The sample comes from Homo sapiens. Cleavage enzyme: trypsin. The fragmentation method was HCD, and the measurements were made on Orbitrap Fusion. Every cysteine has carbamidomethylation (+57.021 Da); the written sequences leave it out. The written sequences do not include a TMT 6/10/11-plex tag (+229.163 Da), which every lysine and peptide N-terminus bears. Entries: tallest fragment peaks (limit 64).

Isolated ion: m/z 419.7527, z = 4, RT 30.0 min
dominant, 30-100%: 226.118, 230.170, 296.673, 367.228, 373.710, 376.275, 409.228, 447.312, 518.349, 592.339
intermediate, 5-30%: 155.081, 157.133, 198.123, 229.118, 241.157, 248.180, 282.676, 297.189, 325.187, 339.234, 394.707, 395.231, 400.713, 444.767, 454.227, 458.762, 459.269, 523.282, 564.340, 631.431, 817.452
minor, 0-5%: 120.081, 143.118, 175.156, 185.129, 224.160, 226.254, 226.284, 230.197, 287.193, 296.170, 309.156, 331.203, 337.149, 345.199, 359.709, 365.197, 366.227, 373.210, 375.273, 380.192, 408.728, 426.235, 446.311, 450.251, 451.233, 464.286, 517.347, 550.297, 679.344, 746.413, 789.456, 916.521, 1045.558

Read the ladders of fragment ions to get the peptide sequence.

For precursor m/z 419.7527 and charge 4+: neutral mass 1674.982 Da.

y series | from C-terminus | start H2O + H+ (19.018):
y1 376.275: +357.257 = K(+229.16)
y2 447.312: +71.037 = A
y3 518.349: +71.037 = A
y4 631.431: +113.082 = L/I
Remainder from the last y ion to MH+: 1044.56 = a gap (residues unknown)

Beginning at a proton (1.007), read the b ions from the N-terminus:
b1 367.228: +366.221 = H with the terminal +229.16
b3 592.339: +225.111 = tentatively P + Q, order unknown
b5 746.413: +154.074 = tentatively G + P, order unknown
b6 817.452: +71.039 = A
b7 916.521: +99.069 = V
b8 1045.558: +129.037 = E

Result: H<gap 225.111><gap 154.074>AVELAAK, incomplete where a mass is shown. L stands for leucine or isoleucine, which have the same mass.

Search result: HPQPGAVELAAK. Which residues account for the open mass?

PQ accounts for the 225.111 gap (calc. 225.111).
PG accounts for the 154.074 gap (calc. 154.074).
Peptide mass: 1674.982 Da (calculated).

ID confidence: 99%
Peak identities: y1+ +K at 376.275, y2+ +A at 447.312, y2++ at 224.160, y3+ +A at 518.349, y4+ +L at 631.431, b1+ +H at 367.228, b3+ +PQ at 592.339, b3++ at 296.673, b4++ +P at 345.199, b5+ +G at 746.413, b5++ at 373.710, b6+ +A at 817.452, b6++ at 409.228, b7+ +V at 916.521, b7++ at 458.762, b8+ +E at 1045.558, b8++ at 523.282, b5-NH3++ at 365.197, b6-NH3++ at 400.713, b7-NH3++ at 450.251, a1+ at 339.234, a3+ at 564.340, a6+ at 789.456, int. PG at 155.081, int. LA-CO at 157.133, int. LA at 185.129, int. PQ-CO at 198.123, int. PQ at 226.118, int. VE at 229.118, int. PGAV at 325.187, int. PQPG at 380.192, int. PGAVE at 454.227, int. PQPGAV at 550.297, intact tag at 230.170